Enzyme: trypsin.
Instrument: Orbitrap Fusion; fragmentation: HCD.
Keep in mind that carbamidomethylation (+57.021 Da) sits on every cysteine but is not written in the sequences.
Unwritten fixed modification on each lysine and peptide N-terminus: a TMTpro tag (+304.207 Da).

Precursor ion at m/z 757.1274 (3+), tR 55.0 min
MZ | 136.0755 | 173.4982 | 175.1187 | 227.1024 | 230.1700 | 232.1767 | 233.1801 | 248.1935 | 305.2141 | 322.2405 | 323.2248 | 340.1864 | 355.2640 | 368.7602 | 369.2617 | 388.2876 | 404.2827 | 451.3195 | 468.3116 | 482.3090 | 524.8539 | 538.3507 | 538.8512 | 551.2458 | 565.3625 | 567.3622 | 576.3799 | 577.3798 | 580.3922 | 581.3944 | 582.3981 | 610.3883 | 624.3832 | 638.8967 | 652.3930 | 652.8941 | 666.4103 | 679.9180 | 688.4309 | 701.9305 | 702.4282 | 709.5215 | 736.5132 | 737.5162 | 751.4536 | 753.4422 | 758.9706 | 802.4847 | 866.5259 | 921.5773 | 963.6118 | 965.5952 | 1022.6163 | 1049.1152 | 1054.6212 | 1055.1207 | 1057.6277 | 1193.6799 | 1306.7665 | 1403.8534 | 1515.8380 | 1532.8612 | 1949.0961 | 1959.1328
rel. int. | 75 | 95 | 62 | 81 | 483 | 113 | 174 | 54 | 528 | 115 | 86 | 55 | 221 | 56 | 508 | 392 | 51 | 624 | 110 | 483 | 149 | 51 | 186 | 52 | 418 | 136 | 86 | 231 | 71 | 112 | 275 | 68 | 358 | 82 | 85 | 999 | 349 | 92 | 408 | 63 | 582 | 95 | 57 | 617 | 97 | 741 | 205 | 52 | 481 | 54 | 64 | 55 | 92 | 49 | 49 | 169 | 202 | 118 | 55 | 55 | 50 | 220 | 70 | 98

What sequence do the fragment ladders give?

Given a precursor m/z of 757.1274 and a charge of 3+, the neutral mass equals 2268.360 Da.

y ladder, read from the C-terminal end, beginning with water plus a proton (19.018):
y1 451.3195: +432.3017 = K(+304.21)
y2 565.3625: +114.0430 = N
y3 666.4103: +101.0478 = T
y4 753.4422: +87.0319 = S
y5 866.5259: +113.0837 = L/I
y6 965.5952: +99.0693 = V
y7 1022.6163: +57.0211 = G
y9 1193.6799: +171.0636 = tentatively G + N, order unknown
y10 1306.7665: +113.0866 = L/I
y12 1532.8612: +226.0947 = tentatively E + P, order unknown
Taking the last y ion from MH+ leaves 736.51 = K(+304.21) with the terminal +304.21

b series, read from the N-terminus, starting from a proton (1.007):
b1 737.5162: +736.5089 = K(+304.21) with the terminal +304.21
b3 963.6118: +226.0956 = tentatively E + P, order unknown
b 1403.8534: +440.2416 = a gap, left open

Reading, N- to C-terminus: K{226.0956}L{171.0636}GVLSTNK (unresolved stretches are given as masses). L = Leu or Ile.

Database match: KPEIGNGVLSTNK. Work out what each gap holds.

226.0956: PE, 226.095 by calculation
171.0636: GN, 171.064 by calculation
Peptide mass: 2268.362 Da (calculated).

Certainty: 99%
Peak identities:
y1 451.3195
y2 565.3625
y3 666.4103
y4 753.4422
y5 866.5259
y6 965.5952
y7 1022.6163
y9 1193.6799
y10 1306.7665
y12 1532.8612
b1 737.5162
b1^2 369.2617
b3 963.6118
b3^2 482.3090
b4^2 538.8512
b5^2 567.3622
b6^2 624.3832
b7^2 652.8941
b8 1403.8534
b8^2 702.4282
b9^2 758.9706
b10^2 802.4847
y12-NH3 1515.8380
a1 709.5215
precursor-NH3^3 751.4536
PE internal 227.1024
PEI internal 340.1864
intact tag 305.2141